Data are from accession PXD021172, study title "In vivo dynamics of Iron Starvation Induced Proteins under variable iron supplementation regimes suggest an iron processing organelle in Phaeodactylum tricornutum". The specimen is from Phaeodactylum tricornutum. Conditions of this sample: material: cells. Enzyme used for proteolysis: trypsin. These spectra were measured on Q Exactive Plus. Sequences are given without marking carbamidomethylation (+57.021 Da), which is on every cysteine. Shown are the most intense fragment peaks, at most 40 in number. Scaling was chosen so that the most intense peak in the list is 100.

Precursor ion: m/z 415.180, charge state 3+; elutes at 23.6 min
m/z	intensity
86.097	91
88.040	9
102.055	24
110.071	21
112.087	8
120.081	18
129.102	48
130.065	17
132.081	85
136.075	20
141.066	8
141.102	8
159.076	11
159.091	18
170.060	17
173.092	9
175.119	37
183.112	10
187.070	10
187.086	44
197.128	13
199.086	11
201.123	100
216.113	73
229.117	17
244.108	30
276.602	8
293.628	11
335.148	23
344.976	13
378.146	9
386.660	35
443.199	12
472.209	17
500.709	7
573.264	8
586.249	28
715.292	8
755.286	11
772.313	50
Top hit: GWDLGENHCR
P(correct): 0.99
PTMs: only the fixed ones | Explained intensity: 66% | Protein: Carbonic anhydrase (PTTT1_LOCUS47138, A0A8J9SF66) | Location: 65-74 | Taxon: Phaeodactylum tricornutum | Order not shown by the fragments: G1-W2
Identified fragments:
201.123  internal DL-28
86.097  imm(L/I)
216.113  a(2)
772.313  b(7)
175.119  y(1)
386.660  y(6)^2
244.108  b(2)
586.249  y(4)
102.055  imm(E)
335.148  y(2)
110.071  imm(H)
159.091  imm(W)
472.209  y(3)
229.117  internal DL
443.199  y(7)^2
293.628  y(4)^2
159.076  internal GE-28
755.286  b(7)-17
187.070  internal GE
378.146  y(6)-17^2
88.040  imm(D)
715.292  y(5)
112.087  imm(R-17)
500.709  y(8)^2